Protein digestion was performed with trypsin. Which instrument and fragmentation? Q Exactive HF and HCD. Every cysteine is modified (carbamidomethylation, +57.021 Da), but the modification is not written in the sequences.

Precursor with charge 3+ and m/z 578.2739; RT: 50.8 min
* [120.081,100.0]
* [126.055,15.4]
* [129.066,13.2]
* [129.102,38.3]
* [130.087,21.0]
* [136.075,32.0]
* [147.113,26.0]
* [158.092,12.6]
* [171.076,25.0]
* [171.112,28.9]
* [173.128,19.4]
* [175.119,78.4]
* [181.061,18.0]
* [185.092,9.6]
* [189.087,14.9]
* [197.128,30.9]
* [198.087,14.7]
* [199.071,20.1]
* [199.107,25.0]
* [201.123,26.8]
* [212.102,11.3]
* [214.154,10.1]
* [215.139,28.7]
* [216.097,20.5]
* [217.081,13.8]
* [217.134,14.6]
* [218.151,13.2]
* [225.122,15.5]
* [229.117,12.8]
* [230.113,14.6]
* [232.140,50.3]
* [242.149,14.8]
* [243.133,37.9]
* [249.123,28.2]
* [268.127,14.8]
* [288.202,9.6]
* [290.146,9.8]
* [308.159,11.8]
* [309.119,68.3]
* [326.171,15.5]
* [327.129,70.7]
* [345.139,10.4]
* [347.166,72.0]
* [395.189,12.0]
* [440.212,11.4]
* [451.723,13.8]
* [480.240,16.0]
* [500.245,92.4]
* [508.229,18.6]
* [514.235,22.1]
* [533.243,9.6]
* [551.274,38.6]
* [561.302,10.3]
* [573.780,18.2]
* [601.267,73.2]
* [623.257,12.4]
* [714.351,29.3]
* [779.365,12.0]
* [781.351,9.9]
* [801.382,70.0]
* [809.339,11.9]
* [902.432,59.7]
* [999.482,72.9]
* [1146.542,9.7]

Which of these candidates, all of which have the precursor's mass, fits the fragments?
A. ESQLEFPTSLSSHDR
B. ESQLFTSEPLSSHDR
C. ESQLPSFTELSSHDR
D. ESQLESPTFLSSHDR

(A)
Matched b and y ions by option: 14 for A, 7 for B, 7 for C and 9 for D.

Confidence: 99%
Fragment ions: 120.081 -> imm. F | 500.245 -> y9++ | 175.119 -> y1 | 601.267 -> y5 | 999.482 -> y9 | 327.129 -> b3-H2O | 801.382 -> y7 | 902.432 -> y8 | 243.133 -> int LE | 714.351 -> y6 | 171.112 -> int PT-CO | 215.139 -> int LE-CO | 201.123 -> int SL | 199.107 -> int PT | 514.235 -> y4 | 216.097 -> int SQ | 199.071 -> b2-H2O | 173.128 -> int SL-CO | 573.780 -> y10++ | 225.122 -> int LE-H2O | 189.087 -> a2 | 242.149 -> int QL | 198.087 -> int SQ-H2O | 217.081 -> b2 | 451.723 -> y8++ | 158.092 -> y1-NH3 | 440.212 -> b4-H2O | 345.139 -> b3 | 214.154 -> int QL-CO | 290.146 -> y2 | 1146.542 -> y10